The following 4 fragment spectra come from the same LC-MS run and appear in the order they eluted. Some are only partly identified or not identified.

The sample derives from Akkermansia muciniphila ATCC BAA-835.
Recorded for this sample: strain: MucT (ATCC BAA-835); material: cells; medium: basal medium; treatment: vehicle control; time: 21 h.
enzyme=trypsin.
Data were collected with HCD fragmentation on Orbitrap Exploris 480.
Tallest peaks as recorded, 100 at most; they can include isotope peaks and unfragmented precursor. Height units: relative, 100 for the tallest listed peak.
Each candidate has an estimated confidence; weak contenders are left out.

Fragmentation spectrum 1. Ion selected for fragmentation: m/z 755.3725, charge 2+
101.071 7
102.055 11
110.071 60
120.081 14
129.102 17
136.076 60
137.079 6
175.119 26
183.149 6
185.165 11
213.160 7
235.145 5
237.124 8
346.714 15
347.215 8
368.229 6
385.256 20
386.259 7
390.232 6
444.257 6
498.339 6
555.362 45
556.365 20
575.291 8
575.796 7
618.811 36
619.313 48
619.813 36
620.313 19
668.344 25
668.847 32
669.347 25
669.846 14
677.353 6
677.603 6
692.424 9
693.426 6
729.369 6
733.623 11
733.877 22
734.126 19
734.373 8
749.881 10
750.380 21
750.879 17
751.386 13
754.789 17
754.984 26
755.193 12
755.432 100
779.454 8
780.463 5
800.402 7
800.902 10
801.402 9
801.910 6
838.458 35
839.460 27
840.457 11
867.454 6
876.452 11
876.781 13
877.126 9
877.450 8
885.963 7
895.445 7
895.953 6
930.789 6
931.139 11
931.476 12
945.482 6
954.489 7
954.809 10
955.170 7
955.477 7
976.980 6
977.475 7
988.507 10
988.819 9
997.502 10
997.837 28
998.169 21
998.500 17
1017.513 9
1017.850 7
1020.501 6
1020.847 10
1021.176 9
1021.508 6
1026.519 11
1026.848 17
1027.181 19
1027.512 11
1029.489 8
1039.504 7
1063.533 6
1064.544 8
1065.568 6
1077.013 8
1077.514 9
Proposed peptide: none found
A peptide near this m/z would explain some peaks: VIAPWRDPEFRQQFPGRTEMIAYAESHGIPIR/5 at m/z 754.39, with 175.119 = y1, 213.160 = b2, 385.256 = y3, 498.339 = y4, 555.362 = y5, 692.424 = y6, 779.454 = y7, 838.458 = b7

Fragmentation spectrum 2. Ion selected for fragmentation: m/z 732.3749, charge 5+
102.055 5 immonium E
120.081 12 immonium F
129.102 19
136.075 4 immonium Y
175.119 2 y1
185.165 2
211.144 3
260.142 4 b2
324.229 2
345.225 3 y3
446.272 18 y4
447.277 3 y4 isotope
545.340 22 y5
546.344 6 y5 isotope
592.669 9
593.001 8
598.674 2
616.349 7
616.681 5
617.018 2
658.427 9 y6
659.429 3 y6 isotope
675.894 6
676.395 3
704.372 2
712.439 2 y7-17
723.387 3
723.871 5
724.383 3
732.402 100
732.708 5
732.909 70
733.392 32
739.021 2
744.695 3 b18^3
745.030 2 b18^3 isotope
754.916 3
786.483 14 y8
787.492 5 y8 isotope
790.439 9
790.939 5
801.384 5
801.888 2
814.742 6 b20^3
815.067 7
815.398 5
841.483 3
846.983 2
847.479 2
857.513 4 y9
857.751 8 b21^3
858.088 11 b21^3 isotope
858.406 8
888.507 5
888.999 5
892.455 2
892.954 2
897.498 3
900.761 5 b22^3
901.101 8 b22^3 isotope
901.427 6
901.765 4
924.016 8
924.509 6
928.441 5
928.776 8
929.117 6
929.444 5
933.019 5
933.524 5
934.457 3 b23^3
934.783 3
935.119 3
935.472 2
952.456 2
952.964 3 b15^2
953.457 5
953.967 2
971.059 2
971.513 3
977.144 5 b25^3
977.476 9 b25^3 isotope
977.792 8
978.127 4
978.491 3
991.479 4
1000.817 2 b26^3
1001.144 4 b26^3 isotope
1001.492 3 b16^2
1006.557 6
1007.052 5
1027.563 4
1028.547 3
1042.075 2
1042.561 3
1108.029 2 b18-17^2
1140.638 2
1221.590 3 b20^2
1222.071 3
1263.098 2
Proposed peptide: MKLDYVDIFYAHRHDPETPLEETAGALVTAVR
Certainty: very high
Other candidates: nothing close
Mods: none; Intensity explained: 28%; Source protein: Aldo/keto reductase (Amuc_1527, B2ULG1); Taxon: Akkermansia muciniphila; Order not shown by the fragments: M1-K2, L3-D15, E17-T18, P19-L20, A30-V31

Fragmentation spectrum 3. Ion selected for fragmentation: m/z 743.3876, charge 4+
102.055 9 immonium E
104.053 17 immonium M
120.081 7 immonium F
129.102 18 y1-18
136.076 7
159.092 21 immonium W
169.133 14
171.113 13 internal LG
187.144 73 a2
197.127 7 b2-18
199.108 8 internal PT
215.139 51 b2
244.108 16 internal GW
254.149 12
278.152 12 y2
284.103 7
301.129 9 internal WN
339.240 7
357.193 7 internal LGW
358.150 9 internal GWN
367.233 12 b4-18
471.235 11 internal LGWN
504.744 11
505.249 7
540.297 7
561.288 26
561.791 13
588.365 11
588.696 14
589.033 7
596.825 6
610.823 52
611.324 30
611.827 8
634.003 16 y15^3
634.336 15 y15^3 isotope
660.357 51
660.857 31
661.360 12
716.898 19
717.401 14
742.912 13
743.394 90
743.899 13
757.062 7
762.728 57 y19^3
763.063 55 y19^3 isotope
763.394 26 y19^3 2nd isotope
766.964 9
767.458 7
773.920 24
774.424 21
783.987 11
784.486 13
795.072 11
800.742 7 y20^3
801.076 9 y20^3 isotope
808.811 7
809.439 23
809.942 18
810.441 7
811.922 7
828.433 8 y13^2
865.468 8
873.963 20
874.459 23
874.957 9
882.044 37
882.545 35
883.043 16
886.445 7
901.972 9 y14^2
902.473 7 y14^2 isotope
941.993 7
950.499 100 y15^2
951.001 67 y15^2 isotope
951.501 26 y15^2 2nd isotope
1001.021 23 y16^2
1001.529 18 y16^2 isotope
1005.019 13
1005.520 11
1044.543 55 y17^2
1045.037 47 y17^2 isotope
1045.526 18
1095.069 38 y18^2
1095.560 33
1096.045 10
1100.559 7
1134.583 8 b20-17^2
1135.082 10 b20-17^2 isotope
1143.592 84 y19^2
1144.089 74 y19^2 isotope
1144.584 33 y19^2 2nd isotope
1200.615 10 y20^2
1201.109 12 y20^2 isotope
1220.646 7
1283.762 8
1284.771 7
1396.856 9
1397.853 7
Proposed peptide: TLLGWNPTSTPFEELVRIMVRHDMK
Certainty: very high
Other candidates: nothing close
Mods: none; Intensity explained: 54%; Source protein: GDP-mannose 4,6-dehydratase (gmd, B2URI9); Taxon: Akkermansia muciniphila; Order not shown by the fragments: T1-L2, L3-W5, E13-D23, M24-K25

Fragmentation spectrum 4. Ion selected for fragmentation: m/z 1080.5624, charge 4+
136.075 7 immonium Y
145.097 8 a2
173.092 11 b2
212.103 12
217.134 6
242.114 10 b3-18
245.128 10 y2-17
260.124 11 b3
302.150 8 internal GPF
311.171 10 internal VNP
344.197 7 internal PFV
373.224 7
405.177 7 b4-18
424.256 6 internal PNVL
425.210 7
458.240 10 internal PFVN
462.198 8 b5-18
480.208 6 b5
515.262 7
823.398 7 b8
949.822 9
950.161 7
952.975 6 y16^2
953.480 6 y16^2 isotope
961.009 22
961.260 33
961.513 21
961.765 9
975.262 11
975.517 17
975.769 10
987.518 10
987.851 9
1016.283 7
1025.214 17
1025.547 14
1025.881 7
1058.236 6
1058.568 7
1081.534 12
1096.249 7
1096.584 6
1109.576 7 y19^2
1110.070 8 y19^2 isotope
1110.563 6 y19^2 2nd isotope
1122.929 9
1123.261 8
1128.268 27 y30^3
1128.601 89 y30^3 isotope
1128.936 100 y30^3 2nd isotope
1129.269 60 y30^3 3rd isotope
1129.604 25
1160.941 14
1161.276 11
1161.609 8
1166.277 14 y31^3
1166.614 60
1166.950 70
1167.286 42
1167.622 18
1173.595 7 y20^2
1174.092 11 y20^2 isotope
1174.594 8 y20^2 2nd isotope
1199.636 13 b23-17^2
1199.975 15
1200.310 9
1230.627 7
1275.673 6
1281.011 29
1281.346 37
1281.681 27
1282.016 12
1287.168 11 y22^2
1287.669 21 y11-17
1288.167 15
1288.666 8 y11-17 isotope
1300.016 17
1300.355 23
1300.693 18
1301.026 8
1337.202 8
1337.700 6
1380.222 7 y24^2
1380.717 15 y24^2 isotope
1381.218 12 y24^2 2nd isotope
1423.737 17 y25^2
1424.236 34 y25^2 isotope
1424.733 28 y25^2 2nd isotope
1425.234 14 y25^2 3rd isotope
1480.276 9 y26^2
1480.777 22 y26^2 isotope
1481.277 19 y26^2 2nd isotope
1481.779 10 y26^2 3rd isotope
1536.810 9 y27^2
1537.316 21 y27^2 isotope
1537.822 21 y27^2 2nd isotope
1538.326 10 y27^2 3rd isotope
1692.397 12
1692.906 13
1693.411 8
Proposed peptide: TASYGPFVNPNVLLSSVNLQNAKTQEELQSLLERAMNSR
Certainty: high
Other candidates: nothing close
Mods: none; Intensity explained: 49%; Source protein: Uncharacterized protein (Amuc_1599, B2ULN2); Taxon: Akkermansia muciniphila; Order not shown by the fragments: T1-A2, Y4-G5, P6-V8, P10-V12, S16-V17, N18-L19, N21-K23, T24-R39